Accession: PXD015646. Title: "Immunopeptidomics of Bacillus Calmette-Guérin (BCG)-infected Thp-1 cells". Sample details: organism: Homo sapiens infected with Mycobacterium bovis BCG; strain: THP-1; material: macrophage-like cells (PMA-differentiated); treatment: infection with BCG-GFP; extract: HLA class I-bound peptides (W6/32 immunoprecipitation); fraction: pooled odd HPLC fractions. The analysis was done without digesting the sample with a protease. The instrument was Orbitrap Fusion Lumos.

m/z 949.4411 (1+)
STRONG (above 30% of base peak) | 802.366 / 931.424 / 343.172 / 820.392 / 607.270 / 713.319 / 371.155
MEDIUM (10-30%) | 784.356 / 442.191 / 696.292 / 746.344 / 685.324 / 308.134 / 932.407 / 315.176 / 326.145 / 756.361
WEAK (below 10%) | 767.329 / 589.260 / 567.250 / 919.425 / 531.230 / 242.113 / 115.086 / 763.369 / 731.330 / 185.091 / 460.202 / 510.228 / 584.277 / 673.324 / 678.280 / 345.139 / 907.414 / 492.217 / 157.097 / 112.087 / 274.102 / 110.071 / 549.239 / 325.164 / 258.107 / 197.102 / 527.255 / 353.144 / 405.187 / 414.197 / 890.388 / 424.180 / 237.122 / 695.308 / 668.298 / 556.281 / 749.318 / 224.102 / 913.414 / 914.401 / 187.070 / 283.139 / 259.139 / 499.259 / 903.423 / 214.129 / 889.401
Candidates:
  EGRPSGEAF 99%
Molecular formula: C40H60N12O15
Calculated mass: 948.4301 Da
Precursor mass error: +3.9 ppm
Explained intensity: 69%
Precursor neutral mass: 948.434 Da
Interpreted peaks: y2 +AF = 237.122 | y6 = 607.270 | y7 +R = 763.369 | y8 +G = 820.392 | b2 +EG = 187.070 | b3 +R = 343.172 | b5 +PS = 527.255 | b6 +G = 584.277 | b7 +E = 713.319 | b8 +A = 784.356 | y6-H2O = 589.260 | y7-NH3 = 746.344 | b6-NH3 = 567.250 | b7-H2O = 695.308 | b7-NH3 = 696.292 | b8-NH3 = 767.329 | a3 = 315.176 | a5 = 499.259 | a6 = 556.281 | a7 = 685.324 | a8 = 756.361 | precursor-H2O = 931.424 | precursor-NH3 = 932.407 | int PS-CO = 157.097 | int PS = 185.091 | int GR = 214.129 | int PSG-H2O = 224.102 | int PSG = 242.113 | int GEA = 258.107 | int SGE = 274.102 | int SGEA = 345.139 | int PSGE = 371.155 | int PSGEA = 442.191 | imm R-NH3 = 112.087